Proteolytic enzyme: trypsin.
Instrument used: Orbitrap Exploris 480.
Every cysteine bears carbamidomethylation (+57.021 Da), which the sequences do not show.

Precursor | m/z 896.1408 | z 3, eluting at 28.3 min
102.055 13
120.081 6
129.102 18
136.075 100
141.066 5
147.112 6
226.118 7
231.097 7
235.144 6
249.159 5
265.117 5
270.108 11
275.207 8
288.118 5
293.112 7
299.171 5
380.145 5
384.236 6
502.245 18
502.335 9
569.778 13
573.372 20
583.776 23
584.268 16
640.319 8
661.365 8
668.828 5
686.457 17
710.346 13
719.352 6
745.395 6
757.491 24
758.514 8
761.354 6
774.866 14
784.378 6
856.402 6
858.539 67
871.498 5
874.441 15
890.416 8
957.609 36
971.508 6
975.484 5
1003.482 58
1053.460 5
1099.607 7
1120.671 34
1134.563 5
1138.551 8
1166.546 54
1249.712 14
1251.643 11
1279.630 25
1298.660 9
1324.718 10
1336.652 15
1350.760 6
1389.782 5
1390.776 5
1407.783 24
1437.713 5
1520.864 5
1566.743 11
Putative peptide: LGGRPTYEEYLGTEYVTAIANLKK (prob. 0.99)
PTMs: none | Elemental formula: C122H192N30O38 | Precursor error: -0.3 ppm | Explained intensity: 83% | Cleavages seen: 17 of 23 | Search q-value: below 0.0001 | Order taken from the database: L1-R4, P5-Y7, N21-L22
Peak labels:
  102.055 Imm-E
  129.102 y1-18
  136.075 Imm-Y
  147.112 y1
  231.097 internal TE
  265.117 internal TY
  270.108 internal GTE-18
  275.207 y2
  288.118 internal GTE
  293.112 internal YE
  299.171 internal IAN
  384.236 b4
  502.245 b9^2+
  502.335 y4
  573.372 y5
  583.776 b10^2+
  640.319 b11^2+
  668.828 b12^2+
  686.457 y6
  710.346 b13-18^2+
  719.352 b13^2+
  745.395 b7
  757.491 y7
  774.866 b14-18^2+
  856.402 b15-18^2+
  858.539 y8
  874.441 b8
  957.609 y9
  971.508 y17^2+
  975.484 a9
  1003.482 b9
  1120.671 y10
  1138.551 a10
  1166.546 b10
  1249.712 y11
  1279.630 b11
  1336.652 b12
  1350.760 y12
  1389.782 y13-18
  1390.776 y13-18 M+1
  1407.783 y13
  1520.864 y14
  1566.743 b14